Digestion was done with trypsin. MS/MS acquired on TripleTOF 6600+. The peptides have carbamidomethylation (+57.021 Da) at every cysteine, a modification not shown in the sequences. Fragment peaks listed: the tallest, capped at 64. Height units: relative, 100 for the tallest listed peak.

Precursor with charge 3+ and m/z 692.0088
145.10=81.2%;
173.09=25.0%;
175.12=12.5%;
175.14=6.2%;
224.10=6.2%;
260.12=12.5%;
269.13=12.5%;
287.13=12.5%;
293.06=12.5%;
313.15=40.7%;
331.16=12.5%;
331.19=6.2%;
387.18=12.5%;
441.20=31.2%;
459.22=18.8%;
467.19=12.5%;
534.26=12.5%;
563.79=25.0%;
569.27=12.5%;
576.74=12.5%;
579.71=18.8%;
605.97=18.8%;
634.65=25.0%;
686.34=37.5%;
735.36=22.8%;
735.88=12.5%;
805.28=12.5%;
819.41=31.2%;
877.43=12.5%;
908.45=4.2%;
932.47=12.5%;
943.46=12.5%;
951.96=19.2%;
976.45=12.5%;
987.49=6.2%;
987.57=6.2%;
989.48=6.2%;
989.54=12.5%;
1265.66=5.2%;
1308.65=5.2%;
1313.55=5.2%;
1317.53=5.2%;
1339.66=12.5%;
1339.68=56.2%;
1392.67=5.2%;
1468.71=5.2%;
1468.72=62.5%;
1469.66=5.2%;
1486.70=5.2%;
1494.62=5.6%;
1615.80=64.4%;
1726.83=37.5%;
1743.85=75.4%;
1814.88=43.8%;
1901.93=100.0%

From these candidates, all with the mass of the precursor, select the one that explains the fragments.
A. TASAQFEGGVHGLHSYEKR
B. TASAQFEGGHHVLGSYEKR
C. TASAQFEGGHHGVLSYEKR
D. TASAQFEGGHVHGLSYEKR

Option A: TASAQFEGGVHGLHSYEKR.

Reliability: 0.99
Peak identities:
mz,ion
145.10,a2
175.12,y1
260.12,b3
287.13,SAQ internal
313.15,b4-H2O
331.16,b4
459.22,b5
534.26,b11-H2O++
563.79,y9++
634.65,y17+++
686.34,precursor-NH3+++
819.41,y6
1265.66,y11-NH3
1339.68,y12
1392.67,b14
1468.72,y13
1615.80,y14
1726.83,y15-NH3
1743.85,y15
1814.88,y16
1901.93,y17